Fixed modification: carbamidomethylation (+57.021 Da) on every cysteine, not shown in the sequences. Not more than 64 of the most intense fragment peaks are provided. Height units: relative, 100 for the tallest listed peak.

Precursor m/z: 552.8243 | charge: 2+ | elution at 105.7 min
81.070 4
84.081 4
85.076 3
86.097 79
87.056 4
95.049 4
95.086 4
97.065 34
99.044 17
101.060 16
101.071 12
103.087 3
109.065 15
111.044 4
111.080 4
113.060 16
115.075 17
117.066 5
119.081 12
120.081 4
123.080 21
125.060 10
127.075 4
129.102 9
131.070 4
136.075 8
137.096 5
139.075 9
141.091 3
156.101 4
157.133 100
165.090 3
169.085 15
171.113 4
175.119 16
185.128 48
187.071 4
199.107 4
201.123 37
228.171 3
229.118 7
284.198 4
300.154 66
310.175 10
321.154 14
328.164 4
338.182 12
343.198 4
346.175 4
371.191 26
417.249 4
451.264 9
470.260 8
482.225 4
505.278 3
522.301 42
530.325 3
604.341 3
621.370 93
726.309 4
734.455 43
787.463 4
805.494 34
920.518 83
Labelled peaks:
  157.133 a2
  621.370 y5
  920.518 y8
  86.097 L/I immonium
  300.154 b3
  185.128 b2
  734.455 y6
  522.301 y4
  201.123 int. LD-CO
  805.494 y7
  371.191 b4
  175.119 y1
  321.154 y2-NH3
  338.182 y2
  451.264 y3
  136.075 Y immonium
  229.118 int. LD
  187.071 int. DA
  284.198 int. AIV
  171.113 int. VA
  343.198 a4
  604.341 y5-NH3
  505.278 y4-NH3
Leading candidate: ALDAIVALYR - firm, 99%
Bond coverage: 8 of 9
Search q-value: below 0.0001
Source protein: enoyl-[acyl-carrier-protein] reductase (CHLRE_01g035350v5, A0A2K3E708)
Position in protein: 294-303

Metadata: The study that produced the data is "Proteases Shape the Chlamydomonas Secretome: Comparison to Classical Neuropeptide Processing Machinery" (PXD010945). Sample: Chlamydomonas reinhardtii. The sample: material: soluble secretome of mating gametes; extract: SDS-PAGE gel slice, tryptic digest. The enzyme used for digestion was trypsin. Spectra were acquired on Orbitrap Fusion.